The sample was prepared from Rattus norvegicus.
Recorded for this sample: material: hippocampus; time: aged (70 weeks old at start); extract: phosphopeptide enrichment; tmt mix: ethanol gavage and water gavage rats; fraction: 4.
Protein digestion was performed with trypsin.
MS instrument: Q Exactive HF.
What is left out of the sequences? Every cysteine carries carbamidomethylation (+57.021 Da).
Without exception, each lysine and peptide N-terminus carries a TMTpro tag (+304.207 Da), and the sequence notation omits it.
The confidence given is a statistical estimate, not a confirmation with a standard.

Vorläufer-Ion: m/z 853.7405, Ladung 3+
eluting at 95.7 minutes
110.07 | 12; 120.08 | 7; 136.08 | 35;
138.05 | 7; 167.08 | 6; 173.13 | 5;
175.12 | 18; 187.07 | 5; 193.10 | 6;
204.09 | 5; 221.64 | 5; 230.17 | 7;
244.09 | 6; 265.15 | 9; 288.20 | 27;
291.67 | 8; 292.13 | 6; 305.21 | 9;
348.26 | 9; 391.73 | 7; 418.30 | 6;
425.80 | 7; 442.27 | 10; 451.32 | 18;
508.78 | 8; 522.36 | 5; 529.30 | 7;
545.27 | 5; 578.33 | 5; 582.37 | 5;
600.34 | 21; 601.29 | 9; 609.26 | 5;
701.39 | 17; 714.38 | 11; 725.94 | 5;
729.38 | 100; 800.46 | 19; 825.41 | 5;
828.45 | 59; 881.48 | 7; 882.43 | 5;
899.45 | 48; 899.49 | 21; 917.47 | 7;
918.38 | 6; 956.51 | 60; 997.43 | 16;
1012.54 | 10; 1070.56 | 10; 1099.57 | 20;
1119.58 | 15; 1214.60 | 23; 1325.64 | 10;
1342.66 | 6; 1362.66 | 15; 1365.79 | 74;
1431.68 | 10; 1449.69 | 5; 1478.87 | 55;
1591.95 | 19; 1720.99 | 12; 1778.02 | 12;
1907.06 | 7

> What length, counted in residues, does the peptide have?
20 amino acid residues.

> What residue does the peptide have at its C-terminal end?
R, arginine.

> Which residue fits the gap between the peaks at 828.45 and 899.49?
The gap is 71.04, which matches alanine (A), residue mass 71.04.

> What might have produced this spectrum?
1) HSAEVAGYQDSIGQLES[Phospho]DLR	99%

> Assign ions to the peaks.
110.07  imm. H
136.08  imm. Y
175.12  y1
221.64  b1^2
244.09  internal QD
265.15  b2^2
288.20  y2
291.67  b3-H2O^2
292.13  internal YQ
305.21  tag ion
442.27  b1
529.30  b2
600.34  b3
601.29  y5-H3PO4
701.39  a4
714.38  y6-H3PO4
729.38  b4
800.46  a5
828.45  b5
881.48  b6-H2O
899.45  y8-H3PO4
899.49  b6
956.51  b7
997.43  y8
1012.54  y9-H3PO4
1099.57  y10-H3PO4
1119.58  b8
1214.60  y11-H3PO4
1342.66  y12-H3PO4
1362.66  b10
1431.68  b11-H2O
1449.69  b11

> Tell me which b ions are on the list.
b1, b2, b3, b4, b5, b6, b7, b8, b10 and b11.

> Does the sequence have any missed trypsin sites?
None.

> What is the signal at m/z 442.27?
Peak at m/z 442.27, assigned b1: the first residue (H), charge 1+.

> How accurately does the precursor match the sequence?
Expected m/z 853.7398; deviation +0.9 ppm.